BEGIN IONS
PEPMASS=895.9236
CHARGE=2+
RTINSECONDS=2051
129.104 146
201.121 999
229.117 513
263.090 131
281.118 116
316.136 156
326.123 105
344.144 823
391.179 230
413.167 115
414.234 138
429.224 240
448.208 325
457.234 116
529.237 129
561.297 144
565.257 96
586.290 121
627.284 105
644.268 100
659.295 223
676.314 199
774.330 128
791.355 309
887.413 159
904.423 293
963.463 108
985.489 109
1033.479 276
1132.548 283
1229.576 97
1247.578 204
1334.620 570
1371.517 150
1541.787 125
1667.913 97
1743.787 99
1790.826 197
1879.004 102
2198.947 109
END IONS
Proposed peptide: DIDLSDVELDDLGKDE 99%
Modified residues: none; Backbone bonds with an ion: 13 of 15; From protein: Protein disulfide-isomerase A6 (PDIA6, Q15084); Position in protein: 424-439; Organism: Homo sapiens; Precursor neutral mass: 1789.833 Da
What each peak is:
ion	m/z
a2	201.121
b2	229.117
y2	263.090
b3	344.144
y3	391.179
int(DLGK)	414.234
y4	448.208
b4	457.234
y5	561.297
b6	659.295
y6	676.314
y7-NH3	774.330
y7	791.355
b8	887.413
y8	904.423
y9	1033.479
y10	1132.548
y11-H2O	1229.576
y11	1247.578
y12	1334.620
parent	1790.826

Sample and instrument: This sample is of Homo sapiens origin. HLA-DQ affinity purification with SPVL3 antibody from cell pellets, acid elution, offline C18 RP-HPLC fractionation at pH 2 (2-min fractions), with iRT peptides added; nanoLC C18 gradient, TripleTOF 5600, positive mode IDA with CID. Sample details: run type: fraction series; strain: IHW09063; material: HLA-homozygous B lymphoblastoid cells; medium: RPMI with 15% fetal bovine serum and sodium pyruvate; extract: HLA-DQ-bound peptides (SPVL3 antibody affinity eluate); fraction: RP-HPLC fraction 23. The analysis was done without digesting the sample with a protease. The data come from TripleTOF 5600.